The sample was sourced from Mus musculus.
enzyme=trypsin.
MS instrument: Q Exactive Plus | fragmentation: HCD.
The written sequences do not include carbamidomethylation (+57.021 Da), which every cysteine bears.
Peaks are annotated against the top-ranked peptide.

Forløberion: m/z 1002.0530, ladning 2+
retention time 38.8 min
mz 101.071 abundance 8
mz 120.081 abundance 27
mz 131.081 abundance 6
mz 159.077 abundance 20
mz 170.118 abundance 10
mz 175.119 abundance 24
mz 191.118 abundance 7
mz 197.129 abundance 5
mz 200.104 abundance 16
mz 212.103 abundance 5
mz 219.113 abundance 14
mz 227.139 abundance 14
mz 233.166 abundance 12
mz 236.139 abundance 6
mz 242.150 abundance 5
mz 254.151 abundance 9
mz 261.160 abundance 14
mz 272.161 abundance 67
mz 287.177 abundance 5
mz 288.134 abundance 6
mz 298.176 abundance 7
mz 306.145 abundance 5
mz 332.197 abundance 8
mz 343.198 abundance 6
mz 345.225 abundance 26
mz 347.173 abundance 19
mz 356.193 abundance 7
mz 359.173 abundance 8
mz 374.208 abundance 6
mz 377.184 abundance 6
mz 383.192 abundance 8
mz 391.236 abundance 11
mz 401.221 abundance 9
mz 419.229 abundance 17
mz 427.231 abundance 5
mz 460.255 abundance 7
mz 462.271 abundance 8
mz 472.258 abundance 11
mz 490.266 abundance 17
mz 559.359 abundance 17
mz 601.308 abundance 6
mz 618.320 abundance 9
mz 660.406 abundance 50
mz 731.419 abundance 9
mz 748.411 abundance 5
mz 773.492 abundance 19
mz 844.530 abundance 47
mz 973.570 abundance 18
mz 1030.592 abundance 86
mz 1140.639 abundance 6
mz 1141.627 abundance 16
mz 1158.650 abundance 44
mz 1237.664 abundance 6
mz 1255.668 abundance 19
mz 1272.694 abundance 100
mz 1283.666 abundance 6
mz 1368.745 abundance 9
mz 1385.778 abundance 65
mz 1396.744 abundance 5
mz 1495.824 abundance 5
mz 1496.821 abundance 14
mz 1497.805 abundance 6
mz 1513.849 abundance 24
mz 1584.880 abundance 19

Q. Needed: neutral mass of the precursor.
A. Using (m/z − 1.00728) × 2, the mass is 2002.091 Da.

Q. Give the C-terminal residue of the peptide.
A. Arginine, R.

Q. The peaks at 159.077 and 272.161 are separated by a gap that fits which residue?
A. It works out to 113.084, which fits leucine or isoleucine (L/I) (residue mass 113.084).

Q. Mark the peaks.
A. y1 (175.119), y3 (345.225), y4 (559.359), y5 (660.406), y6 (773.492), y7 (844.530), y8 (973.570), y9 (1030.592), y10 (1158.650), y11 (1272.694), y12 (1385.778), y13 (1513.849), y14 (1584.880), b2 (159.077), b3 (272.161), b4 (419.229), b5 (490.266), b6 (618.320), y10-H2O (1140.639), y10-NH3 (1141.627), y11-NH3 (1255.668), y12-NH3 (1368.745), y13-H2O (1495.824), y13-NH3 (1496.821), y13-H2O²⁺ (748.411), b3-H2O (254.151), b4-H2O (401.221), b5-H2O (472.258), a2 (131.081), a4 (391.236), a5 (462.271), internal FA-CO (191.118), internal AQ (200.104), internal FA (219.113), internal LF-CO (233.166), internal QL (242.150), internal LF (261.160), internal ALF (332.197), internal FAQ (347.173), internal QLN (356.193), internal AQLN (427.231), internal LFAQ (460.255), imm(Q) (101.071), imm(F) (120.081)

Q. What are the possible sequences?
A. SALFAQLNQGEAITK[hydroxyisobutyryl]GLR, probability 90%